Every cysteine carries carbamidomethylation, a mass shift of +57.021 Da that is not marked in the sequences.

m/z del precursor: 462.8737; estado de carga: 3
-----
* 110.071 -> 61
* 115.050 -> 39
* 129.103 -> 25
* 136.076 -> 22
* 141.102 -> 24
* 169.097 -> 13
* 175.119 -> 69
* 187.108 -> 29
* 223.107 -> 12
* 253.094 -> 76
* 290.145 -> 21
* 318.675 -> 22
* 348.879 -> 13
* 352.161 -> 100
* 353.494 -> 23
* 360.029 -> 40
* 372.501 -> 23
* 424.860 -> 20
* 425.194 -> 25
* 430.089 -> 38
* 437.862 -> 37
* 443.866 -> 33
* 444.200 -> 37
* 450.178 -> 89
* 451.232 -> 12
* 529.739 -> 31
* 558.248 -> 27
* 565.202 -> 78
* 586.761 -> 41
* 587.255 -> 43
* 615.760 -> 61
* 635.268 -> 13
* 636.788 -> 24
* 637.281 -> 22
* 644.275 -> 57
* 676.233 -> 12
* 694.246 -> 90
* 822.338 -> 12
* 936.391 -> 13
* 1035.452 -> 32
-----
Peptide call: VDHVK[GG]EDCDR
Posterior probability: 0.99
Molecular formula: C54H87N19O22S
Intensity explained: 54%
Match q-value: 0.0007
From protein: Prosaposin (Psap, Q61207)
Protein positions: 222-231
Species: Mus musculus
Observed mass: 1385.599 Da
Order not fixed by the main ion series: none
Peaks accounted for:
-----
* 110.071 -> 61 (H immonium)
* 115.050 -> 39 (unknown)
* 129.103 -> 25 (unknown)
* 136.076 -> 22 (unknown)
* 141.102 -> 24 (unknown)
* 169.097 -> 13 (unknown)
* 175.119 -> 69 (y1)
* 187.108 -> 29 (a2)
* 223.107 -> 12 (unknown)
* 253.094 -> 76 (internal DH)
* 290.145 -> 21 (y2)
* 318.675 -> 22 (unknown)
* 348.879 -> 13 (unknown)
* 352.161 -> 100 (b3)
* 353.494 -> 23 (unknown)
* 360.029 -> 40 (unknown)
* 372.501 -> 23 (unknown)
* 424.860 -> 20 (unknown)
* 425.194 -> 25 (unknown)
* 430.089 -> 38 (unknown)
* 437.862 -> 37 (unknown)
* 443.866 -> 33 (unknown)
* 444.200 -> 37 (unknown)
* 450.178 -> 89 (y3)
* 451.232 -> 12 (b4)
* 529.739 -> 31 (unknown)
* 558.248 -> 27 (unknown)
* 565.202 -> 78 (y4)
* 586.761 -> 41 (y8 2+)
* 587.255 -> 43 (unknown)
* 615.760 -> 61 (unknown)
* 635.268 -> 13 (y9-H2O 2+)
* 636.788 -> 24 (unknown)
* 637.281 -> 22 (unknown)
* 644.275 -> 57 (y9 2+)
* 676.233 -> 12 (y5-H2O)
* 694.246 -> 90 (y5)
* 822.338 -> 12 (unknown)
* 936.391 -> 13 (y6)
* 1035.452 -> 32 (y7)
-----

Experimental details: Sample source (organism): Mus musculus. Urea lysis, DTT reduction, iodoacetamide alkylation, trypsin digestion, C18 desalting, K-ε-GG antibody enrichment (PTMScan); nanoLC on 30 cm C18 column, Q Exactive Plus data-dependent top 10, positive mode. Digestion protease: trypsin. Fragmentation was done with HCD.